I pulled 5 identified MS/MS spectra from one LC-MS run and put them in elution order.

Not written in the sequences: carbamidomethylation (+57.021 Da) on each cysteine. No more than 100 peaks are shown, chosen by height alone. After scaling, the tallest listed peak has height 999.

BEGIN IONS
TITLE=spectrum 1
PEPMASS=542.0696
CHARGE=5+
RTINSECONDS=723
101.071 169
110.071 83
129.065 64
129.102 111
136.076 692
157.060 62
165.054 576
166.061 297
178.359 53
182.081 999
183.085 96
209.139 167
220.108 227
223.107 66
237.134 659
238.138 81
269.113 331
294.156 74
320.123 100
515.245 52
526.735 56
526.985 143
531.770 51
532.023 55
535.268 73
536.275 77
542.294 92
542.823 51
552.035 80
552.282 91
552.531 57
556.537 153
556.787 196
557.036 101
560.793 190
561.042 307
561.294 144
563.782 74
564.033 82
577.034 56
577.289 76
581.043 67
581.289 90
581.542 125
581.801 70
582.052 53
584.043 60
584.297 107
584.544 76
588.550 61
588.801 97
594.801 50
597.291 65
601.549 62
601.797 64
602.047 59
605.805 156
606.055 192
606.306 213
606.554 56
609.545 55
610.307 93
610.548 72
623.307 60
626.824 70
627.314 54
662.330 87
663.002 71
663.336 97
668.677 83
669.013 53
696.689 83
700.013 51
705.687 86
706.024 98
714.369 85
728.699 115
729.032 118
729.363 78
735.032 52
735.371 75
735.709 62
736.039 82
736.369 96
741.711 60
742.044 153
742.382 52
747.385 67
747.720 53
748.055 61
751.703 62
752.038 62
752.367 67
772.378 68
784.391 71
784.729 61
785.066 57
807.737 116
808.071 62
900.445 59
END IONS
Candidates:
* VHGLSKEQASASGAQKGRTQGGSQSSY	90%
Annotation:
mz,ion
182.081,y1
136.076,Imm-Y
237.134,b2
269.113,y2
101.071,Imm-Q
209.139,a2
742.044,b23^3+i
183.085,y1+i
662.330,b14^2
110.071,Imm-H
238.138,b2+i
294.156,b3
784.391,b24^3
626.824,b13^2
784.729,b24^3+i
741.711,b23^3
785.066,b24^3+2i
526.735,y10-H2O^2
742.382,b23^3+2i

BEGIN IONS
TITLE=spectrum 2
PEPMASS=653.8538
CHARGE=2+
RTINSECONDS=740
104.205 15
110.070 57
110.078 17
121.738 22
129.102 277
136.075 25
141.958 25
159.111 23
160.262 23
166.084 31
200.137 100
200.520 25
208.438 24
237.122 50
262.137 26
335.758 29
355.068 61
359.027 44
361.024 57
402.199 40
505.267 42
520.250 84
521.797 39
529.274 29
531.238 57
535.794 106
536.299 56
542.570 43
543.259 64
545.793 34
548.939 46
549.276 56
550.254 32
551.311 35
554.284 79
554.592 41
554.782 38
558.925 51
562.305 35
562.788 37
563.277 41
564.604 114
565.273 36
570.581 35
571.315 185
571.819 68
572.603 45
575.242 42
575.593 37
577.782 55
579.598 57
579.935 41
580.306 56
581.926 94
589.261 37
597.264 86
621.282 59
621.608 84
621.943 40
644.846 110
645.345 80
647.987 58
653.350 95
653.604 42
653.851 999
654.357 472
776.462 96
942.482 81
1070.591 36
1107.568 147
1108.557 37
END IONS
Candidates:
* AKSDEPKKSVAF	99%
Annotation:
mz,ion
653.851,parent^2
654.357,parent^2+i
571.315,b11^2
1107.568,y10
644.846,parent-H2O^2
535.794,b10^2
200.137,b2
776.462,y7
645.345,parent-H2O^2+i
554.284,y10^2
571.819,b11^2+i
531.238,b5
536.299,b10^2+i
237.122,y2
402.199,b4
554.782,y10^2+i
562.788,b11-NH3^2
1070.591,b10
562.305,b11-H2O^2
551.311,y5
166.084,y1

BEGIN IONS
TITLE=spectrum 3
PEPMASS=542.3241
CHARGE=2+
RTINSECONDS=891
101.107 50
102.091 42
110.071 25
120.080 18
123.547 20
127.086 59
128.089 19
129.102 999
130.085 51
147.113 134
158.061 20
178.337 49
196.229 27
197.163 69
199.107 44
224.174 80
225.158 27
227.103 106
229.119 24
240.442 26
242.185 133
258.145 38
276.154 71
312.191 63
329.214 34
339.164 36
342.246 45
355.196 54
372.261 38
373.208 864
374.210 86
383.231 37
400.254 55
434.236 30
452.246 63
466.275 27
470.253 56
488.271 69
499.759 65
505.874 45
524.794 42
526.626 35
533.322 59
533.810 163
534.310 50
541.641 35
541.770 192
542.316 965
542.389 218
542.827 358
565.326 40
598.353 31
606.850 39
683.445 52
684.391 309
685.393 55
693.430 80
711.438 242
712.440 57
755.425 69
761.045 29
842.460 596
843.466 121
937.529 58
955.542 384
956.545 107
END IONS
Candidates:
* KLSAPTIPEK	99%
Annotation:
mz,ion
129.102,y1-H2O
373.208,y3
842.460,y8
955.542,y9
684.391,y6
711.438,b7
533.810,parent-NH3^2
147.113,y1
242.185,b2
843.466,y8+i
956.545,y9+i
227.103,int PE
374.210,y3+i
693.430,b7-H2O
224.174,b2-H2O
276.154,y2
755.425,y7
312.191,b3-NH3
533.322,parent-H2O^2
937.529,b9
712.440,b7+i
685.393,y6+i
400.254,b4
355.196,y3-H2O
683.445,a7
130.085,y1-NH3
101.107,a1
534.310,parent-NH3^2+i
199.107,int PT
258.145,y2-H2O
372.261,a4
383.231,b4-NH3
329.214,b3
598.353,b6
225.158,b2-NH3

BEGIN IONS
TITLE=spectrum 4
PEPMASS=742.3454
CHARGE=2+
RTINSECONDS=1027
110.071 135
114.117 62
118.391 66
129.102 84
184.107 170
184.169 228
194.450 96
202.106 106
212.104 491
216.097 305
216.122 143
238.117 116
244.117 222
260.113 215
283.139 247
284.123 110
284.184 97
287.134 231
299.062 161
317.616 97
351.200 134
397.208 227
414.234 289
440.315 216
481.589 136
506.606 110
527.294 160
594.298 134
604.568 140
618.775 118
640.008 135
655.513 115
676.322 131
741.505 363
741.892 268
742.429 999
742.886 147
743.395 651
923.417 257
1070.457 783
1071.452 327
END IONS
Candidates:
* TNAVAHVDDM(ox)PNAL	90%
Annotation:
mz,ion
1070.457,b10
1071.452,b10+i
216.097,b2
414.234,y4
923.417,b9
283.139,int PNA
287.134,b3
397.208,y4-NH3
110.071,Imm-H
594.298,b6

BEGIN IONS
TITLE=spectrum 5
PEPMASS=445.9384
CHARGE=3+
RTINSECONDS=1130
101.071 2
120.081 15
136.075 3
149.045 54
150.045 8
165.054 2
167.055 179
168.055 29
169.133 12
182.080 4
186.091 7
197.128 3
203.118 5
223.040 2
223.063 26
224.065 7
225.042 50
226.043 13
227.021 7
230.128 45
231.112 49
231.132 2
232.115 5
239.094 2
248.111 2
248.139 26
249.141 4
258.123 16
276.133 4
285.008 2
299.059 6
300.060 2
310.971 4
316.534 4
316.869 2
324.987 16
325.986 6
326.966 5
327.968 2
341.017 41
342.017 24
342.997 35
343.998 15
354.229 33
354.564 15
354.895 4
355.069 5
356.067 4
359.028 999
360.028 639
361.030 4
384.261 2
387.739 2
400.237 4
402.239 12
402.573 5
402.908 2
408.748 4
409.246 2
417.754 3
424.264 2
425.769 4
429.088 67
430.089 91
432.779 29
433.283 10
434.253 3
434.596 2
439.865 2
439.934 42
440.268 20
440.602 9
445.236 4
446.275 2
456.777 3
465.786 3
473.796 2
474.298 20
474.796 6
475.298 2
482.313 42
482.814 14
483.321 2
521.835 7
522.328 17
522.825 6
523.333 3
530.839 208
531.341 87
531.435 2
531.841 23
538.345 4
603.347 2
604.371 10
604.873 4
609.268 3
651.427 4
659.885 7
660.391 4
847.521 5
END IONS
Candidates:
* QFPVGRIHRLL	90%
Annotation:
mz,ion
530.839,y9^2
531.341,y9^2+i
439.934,parent-H2O^3
482.313,y8^2
354.229,y9^3
432.779,y7^2
248.139,a2
531.841,y9^2+2i
440.268,parent-H2O^3+i
522.328,y9-NH3^2
258.123,b2-H2O
120.081,Imm-F
354.564,y9^3+i
482.814,y8^2+i
604.371,y10^2
433.283,y7^2+i
440.602,parent-H2O^3+2i
522.825,y9-NH3^2+i
847.521,y7-NH3
604.873,y10^2+i
276.133,b2
538.345,y4
354.895,y9^3+2i
249.141,a2+i
651.427,y5
101.071,a1
473.796,y8-NH3^2
384.261,y3-NH3
424.264,y7-NH3^2

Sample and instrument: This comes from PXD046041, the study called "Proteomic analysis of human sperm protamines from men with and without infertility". The sample was sourced from Homo sapiens. Sample conditions: material: sperm; extract: acid-extracted protamines, gel bands of protamine 1 and 2. Enzyme used for proteolysis: chymotrypsin. Acquisition was done on Orbitrap Fusion Lumos.